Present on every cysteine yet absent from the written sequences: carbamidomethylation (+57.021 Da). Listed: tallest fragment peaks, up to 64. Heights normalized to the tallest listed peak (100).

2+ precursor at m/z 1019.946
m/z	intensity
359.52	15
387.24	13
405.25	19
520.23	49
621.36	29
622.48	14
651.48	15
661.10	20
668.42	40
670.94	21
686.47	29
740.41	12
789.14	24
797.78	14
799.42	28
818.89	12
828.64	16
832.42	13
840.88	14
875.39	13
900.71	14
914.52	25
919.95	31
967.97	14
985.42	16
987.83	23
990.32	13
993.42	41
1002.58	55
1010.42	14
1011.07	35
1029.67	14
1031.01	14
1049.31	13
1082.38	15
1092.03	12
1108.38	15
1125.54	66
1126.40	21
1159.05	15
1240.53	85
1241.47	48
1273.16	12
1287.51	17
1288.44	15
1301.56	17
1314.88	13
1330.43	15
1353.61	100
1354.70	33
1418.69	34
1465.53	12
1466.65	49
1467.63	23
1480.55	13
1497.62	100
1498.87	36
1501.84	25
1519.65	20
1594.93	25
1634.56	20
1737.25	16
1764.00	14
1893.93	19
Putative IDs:
  EALMQILDDEEMTDEEK	0.99
Explained intensity: 56%; Bonds covered: 10 of 16; Protein match: DNA-directed RNA polymerase subunit beta (rpoB, A0AAC9W5P9); Observed mass: 2037.877 Da
Ion assignments:
y11+ 1353.61
y10+ 1240.53
y9+ 1125.54
y4+ 520.23
y12+ 1466.65
y10+ M+1 1241.47
y8-NH3+ 993.42
b6-H2O+ 668.42
precursor-H2O++ 1011.07
b12+ 1418.69
y11+ M+1 1354.70
y15++ 919.95
y5+ 621.36
b6+ 686.47
b7+ 799.42
b8+ 914.52
y12+ M+1 1467.63
y9+ M+1 1126.40
b13+ 1519.65
y3+ 405.25
b11+ 1287.51
y9-NH3+ 1108.38
b11+ M+1 1288.44
b9+ 1029.67
y5+ M+1 622.48
y8+ 1010.42
y3-H2O+ 387.24

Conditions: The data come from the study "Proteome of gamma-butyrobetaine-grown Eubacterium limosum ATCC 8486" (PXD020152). The sample under study is from Eubacterium limosum. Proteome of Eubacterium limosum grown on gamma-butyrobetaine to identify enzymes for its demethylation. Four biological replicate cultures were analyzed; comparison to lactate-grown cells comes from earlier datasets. Conditions of this sample: strain: ATCC 8486; genome: CP019962.1; material: cells; treatment: gamma-butyrobetaine as growth substrate; dose: 50 mM; medium: defined anaerobic low salt medium. Enzyme used for proteolysis: trypsin. Instrument for these spectra: Orbitrap Fusion. Low-resolution MS/MS; allow 0.5 m/z on fragment masses.